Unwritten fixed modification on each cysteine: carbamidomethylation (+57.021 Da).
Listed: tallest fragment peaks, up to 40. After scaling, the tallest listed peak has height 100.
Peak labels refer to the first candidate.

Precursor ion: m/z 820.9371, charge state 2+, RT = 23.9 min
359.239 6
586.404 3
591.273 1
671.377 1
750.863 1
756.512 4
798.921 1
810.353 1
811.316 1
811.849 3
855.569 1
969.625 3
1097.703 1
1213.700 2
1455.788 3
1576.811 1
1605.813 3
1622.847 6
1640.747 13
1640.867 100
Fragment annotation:
- 359.24: y3
- 586.40: y5
- 671.38: y12++
- 756.51: y7
- 855.57: y8
- 969.63: y9
- 1455.79: y13
- 1640.87: precursor
Matches: {"GQNEDQNVGIKVALR": "90%"}
Mods: none
Precursor mass error: -2.8 ppm
Protein: Chaperonin GroEL (groEL, P0A6F7)
Location: 431-445
Observed mass: 1639.860 Da
Stretches of unproven order: G1-Q2, E4-Q6, G9-I10, K11-V12, A13-R15

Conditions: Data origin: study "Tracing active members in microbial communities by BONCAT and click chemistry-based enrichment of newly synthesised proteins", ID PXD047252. Species listed for the study: Saccharomyces cerevisiae and Escherichia coli str. K-12 substr. W3110. Sample details: extract: newly synthesised protein eluate (amino acid-blocked streptavidin beads). The digestion used trypsin. Mass spectrometer used: Bruker Daltonics timsTOF series.